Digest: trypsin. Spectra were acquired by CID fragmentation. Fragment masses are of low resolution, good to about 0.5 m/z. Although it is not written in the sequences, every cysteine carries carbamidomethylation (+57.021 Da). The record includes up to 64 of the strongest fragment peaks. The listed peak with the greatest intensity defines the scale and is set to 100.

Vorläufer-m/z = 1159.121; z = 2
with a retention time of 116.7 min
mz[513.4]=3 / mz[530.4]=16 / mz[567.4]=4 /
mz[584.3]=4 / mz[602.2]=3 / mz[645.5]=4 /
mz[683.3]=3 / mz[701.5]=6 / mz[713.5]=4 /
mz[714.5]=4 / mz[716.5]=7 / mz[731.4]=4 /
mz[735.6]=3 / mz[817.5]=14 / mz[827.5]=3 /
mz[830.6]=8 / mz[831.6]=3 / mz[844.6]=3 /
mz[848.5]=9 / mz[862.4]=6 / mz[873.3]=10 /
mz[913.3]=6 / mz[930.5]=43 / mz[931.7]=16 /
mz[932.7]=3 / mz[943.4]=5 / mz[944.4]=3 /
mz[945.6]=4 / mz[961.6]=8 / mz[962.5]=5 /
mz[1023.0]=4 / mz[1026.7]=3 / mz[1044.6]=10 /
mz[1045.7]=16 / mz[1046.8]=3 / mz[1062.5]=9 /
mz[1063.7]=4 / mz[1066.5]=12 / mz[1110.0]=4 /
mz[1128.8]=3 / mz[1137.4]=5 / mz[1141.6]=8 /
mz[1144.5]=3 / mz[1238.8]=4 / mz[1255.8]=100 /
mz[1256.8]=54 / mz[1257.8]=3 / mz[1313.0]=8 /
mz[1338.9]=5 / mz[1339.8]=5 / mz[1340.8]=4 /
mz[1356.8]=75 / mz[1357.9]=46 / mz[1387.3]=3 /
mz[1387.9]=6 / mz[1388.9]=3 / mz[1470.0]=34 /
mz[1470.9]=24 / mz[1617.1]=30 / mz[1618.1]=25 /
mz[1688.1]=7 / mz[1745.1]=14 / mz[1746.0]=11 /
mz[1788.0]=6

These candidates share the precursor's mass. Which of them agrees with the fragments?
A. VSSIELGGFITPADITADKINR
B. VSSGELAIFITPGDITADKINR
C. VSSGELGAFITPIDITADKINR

Candidate C. A count of matched b and y ions gives 13 for A, 13 for B and 24 for C.

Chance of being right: 99%
Peaks accounted for:
* 513.4 = y4-NH3
* 530.4 = y4
* 645.5 = y5
* 683.3 = b8-H2O
* 701.5 = b8
* 716.5 = y6
* 735.6 = y13++
* 817.5 = y7
* 830.6 = b9-H2O
* 831.6 = b9-H2O iso1
* 844.6 = y15++
* 848.5 = b9
* 873.3 = y16++
* 930.5 = y8
* 961.6 = b10
* 962.5 = b10 iso1
* 1044.6 = b11-H2O
* 1045.7 = y9
* 1046.8 = y9 iso1
* 1062.5 = b11
* 1063.7 = b11 iso1
* 1066.5 = y20++
* 1238.8 = y11-NH3
* 1255.8 = y11
* 1256.8 = y11 iso1
* 1338.9 = y12-H2O
* 1339.8 = y12-NH3
* 1340.8 = y12-NH3 iso1
* 1356.8 = y12
* 1357.9 = y12 iso1
* 1387.9 = b14
* 1388.9 = b14 iso1
* 1470.0 = y13
* 1470.9 = y13 iso1
* 1617.1 = y14
* 1618.1 = y14 iso1
* 1688.1 = y15
* 1745.1 = y16
* 1746.0 = y16 iso1
* 1788.0 = b18